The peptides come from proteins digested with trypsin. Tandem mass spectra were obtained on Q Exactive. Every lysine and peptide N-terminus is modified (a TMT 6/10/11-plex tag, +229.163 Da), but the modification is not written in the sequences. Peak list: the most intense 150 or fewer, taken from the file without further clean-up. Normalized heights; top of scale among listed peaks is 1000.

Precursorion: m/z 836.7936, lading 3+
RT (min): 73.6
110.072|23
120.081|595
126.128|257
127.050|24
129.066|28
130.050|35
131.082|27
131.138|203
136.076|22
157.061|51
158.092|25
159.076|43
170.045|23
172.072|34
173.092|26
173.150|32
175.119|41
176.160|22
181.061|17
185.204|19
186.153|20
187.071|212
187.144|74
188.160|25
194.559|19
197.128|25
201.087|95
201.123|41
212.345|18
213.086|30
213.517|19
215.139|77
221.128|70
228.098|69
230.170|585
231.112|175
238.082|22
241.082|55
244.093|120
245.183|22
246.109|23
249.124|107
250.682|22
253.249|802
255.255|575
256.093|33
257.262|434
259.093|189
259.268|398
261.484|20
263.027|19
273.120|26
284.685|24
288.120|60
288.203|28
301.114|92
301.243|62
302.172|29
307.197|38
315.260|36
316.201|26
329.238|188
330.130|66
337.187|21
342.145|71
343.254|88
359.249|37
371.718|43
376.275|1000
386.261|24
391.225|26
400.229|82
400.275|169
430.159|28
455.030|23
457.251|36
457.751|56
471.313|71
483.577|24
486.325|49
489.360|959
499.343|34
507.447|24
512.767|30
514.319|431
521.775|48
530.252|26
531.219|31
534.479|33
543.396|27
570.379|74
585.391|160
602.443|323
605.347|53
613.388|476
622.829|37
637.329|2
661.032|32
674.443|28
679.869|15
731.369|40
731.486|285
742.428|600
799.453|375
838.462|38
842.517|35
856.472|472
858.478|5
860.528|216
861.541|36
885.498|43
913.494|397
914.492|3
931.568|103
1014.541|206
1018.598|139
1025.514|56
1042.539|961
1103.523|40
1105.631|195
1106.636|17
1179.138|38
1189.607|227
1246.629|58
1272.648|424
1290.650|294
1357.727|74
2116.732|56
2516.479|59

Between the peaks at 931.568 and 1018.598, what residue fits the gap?
A difference of 87.030 is observed; it matches serine (S), residue mass 87.032.

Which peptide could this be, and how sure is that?
VANVEGGGEFTISSAEEIIK
Confidence: high

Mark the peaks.
376.28 y1, 489.36 y2, 245.18 y2++, 602.44 y3, 731.49 y4, 860.53 y5, 931.57 y6, 1018.60 y7, 1105.63 y8, 329.24 b1, 400.28 b2, 514.32 b3, 613.39 b4, 742.43 b5, 799.45 b6, 856.47 b7, 913.49 b8, 1042.54 b9, 1189.61 b10, 1290.65 b11, 359.25 y1-NH3, 842.52 y5-H2O, 838.46 b7-H2O, 1025.51 b9-NH3, 1272.65 b11-H2O, 301.24 a1, 486.33 a3, 585.39 a4, 885.50 a8, 1014.54 a9, 131.08 int. SA-CO, 159.08 int. SA, 172.07 int. GGG, 173.09 int. AE-CO, 187.07 int. EG, 187.14 int. TI-CO, 197.13 int. TI-H2O, 201.09 int. AE, 201.12 int. IS, 215.14 int. TI, 221.13 int. FT-CO, 228.10 int. SSA-H2O, 231.11 int. FT-H2O, 241.08 int. EE-H2O, 244.09 int. EGG, 246.11 int. SSA, 249.12 int. FT, 259.09 int. EE, 288.12 int. SAE, 301.11 int. EGGG, 302.17 int. TIS, 330.13 int. AEE, 120.08 imm F, 230.17 intact tag, 126.13 tag reporter, 131.14 tag reporter, 914.49 b8 M+1, 1106.64 y8 M+1

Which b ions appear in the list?
b1, b2, b3, b4, b5, b6, b7, b8, b9, b10 and b11.

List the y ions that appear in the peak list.
y1, y2, y3, y4, y5, y6, y7 and y8.

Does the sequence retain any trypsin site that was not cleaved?
None.

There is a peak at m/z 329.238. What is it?
Peak m/z 329.238 -> b1: the first residue (V), charge 1+.